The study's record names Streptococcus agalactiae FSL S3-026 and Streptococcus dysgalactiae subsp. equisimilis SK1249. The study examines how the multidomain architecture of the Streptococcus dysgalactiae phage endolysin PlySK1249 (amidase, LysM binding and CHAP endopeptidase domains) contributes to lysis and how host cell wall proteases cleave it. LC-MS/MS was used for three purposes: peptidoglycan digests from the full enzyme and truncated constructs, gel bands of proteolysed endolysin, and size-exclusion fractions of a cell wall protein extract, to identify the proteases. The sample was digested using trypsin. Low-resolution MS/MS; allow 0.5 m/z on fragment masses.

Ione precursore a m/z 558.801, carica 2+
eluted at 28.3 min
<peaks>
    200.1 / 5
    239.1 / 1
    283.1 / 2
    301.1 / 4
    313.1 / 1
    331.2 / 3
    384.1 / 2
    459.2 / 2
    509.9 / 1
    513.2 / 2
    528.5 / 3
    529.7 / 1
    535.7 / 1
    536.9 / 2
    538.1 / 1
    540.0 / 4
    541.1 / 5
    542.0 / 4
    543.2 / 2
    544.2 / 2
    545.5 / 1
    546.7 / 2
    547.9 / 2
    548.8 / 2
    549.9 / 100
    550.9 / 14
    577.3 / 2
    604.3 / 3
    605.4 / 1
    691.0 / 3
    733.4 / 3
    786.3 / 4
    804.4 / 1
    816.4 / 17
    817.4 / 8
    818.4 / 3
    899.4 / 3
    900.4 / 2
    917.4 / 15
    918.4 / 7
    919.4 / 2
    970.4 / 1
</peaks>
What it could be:
#1 AKTPDGTDLAK (prob. 99%)
PTMs: none; Formula: C47H81N13O18; Bond coverage: 5 of 10; Measured neutral mass: 1115.587 Da; Peptide ends: one end was not made by the enzyme
Interpreted peaks: 283.1 = b3-H2O | 301.1 = b3 | 331.2 = y3 | 513.2 = b5 | 549.9 = prec-H2O 2+ | 604.3 = y6 | 605.4 = y6 13C | 786.3 = b8 | 816.4 = y8 | 817.4 = y8 13C | 917.4 = y9 | 918.4 = y9 13C | 970.4 = b10